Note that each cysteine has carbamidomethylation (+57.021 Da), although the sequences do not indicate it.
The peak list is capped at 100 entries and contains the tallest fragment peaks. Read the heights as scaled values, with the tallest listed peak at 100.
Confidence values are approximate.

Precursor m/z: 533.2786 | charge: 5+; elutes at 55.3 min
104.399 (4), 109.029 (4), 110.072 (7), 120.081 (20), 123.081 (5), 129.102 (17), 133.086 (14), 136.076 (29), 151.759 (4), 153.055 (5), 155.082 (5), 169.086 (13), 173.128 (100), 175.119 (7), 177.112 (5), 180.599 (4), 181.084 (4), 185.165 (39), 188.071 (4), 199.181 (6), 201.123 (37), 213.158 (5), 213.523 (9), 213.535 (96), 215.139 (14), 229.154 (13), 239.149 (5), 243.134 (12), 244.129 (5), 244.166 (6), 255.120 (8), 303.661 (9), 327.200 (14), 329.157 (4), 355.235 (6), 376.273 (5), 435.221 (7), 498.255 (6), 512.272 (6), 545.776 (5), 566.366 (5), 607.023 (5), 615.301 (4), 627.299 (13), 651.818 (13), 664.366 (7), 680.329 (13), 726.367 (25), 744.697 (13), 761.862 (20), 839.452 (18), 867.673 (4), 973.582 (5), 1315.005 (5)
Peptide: SLVIELDKELYGPDNHLVEWHR (90%)
Modifications: none | Elemental formula: C121H184N32O36 | Theoretical neutral mass: 2661.3551 Da | Error: +0.6 ppm | Matched intensity: 52% | Cleavages seen: 10 of 21 | Precursor neutral mass: 2661.357 Da | Order not fixed by the main ion series: S1-L2, V3-L10, P13-D14, N15-H16, W20-H21
Assignments: 110.07 (immonium H) | 136.08 (immonium Y) | 155.08 (GP internal) | 173.13 (a2) | 175.12 (y1) | 185.17 (LV-CO internal) | 201.12 (b2) | 213.16 (LV internal) | 215.14 (IE-CO internal) | 243.13 (IE internal) | 244.13 (DK internal) | 498.26 (y3) | 545.78 (y8^2) | 627.30 (y4) | 651.82 (y10^2) | 680.33 (y11^2) | 726.37 (y5) | 761.86 (y12^2) | 839.45 (y6)

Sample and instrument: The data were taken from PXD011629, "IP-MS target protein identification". Conditions of this sample: material: SDS-PAGE gel band of immunoprecipitate; treatment: immunoprecipitation with monoclonal antibody; extract: antibody pull-down, in-gel digest. The sample was digested using trypsin. Acquired with HCD fragmentation.